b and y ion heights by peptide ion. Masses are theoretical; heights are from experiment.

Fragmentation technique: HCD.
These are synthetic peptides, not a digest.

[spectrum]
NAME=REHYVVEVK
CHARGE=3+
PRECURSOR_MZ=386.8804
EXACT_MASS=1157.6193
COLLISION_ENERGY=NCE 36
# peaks
913.453 [0.030] = b7
784.410 [0.040] = b6
685.342 [0.170] = b5
586.273 [0.340] = b4
573.361 [0.040] = y5
474.292 [0.090] = y4
423.210 [1.000] = b3
392.709 [0.010] = b6^2
375.224 [0.050] = y3
343.174 [0.130] = b5^2
293.640 [0.250] = b4^2
286.151 [0.260] = b2
246.181 [0.280] = y2
212.109 [0.090] = b3^2
147.113 [0.280] = y1

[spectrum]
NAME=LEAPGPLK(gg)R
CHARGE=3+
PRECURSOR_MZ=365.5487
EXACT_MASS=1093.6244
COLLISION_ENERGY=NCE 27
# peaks
781.468 [0.120] = y6
684.415 [0.370] = y5
627.394 [0.200] = y4
530.341 [0.150] = y3
468.245 [0.130] = b5
426.756 [0.090] = y7^2
417.257 [0.200] = y2
391.238 [1.000] = y6^2
342.711 [0.040] = y5^2
314.200 [0.170] = y4^2
314.171 [0.090] = b3
243.134 [0.320] = b2
175.119 [0.080] = y1

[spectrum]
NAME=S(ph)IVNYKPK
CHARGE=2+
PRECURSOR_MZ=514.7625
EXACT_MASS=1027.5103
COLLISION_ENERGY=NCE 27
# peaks
861.519 [0.070] = y7
748.435 [0.940] = y6
657.264 [0.050] = b5
649.367 [1.000] = y5
535.324 [0.240] = y4
494.201 [0.030] = b4
431.263 [0.080] = y7^2
380.158 [0.100] = b3
374.721 [0.450] = y6^2
372.261 [0.160] = y3
281.090 [0.130] = b2
244.166 [0.390] = y2
147.113 [0.080] = y1

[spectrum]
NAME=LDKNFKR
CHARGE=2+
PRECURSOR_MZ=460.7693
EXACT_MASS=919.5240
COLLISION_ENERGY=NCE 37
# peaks
807.447 [0.130] = y6
692.420 [0.200] = y5
618.325 [0.020] = b5
564.325 [0.630] = y4
471.256 [0.050] = b4
450.282 [0.260] = y3
404.227 [0.060] = y6^2
346.714 [0.090] = y5^2
303.214 [0.110] = y2
229.118 [0.050] = b2
175.119 [1.000] = y1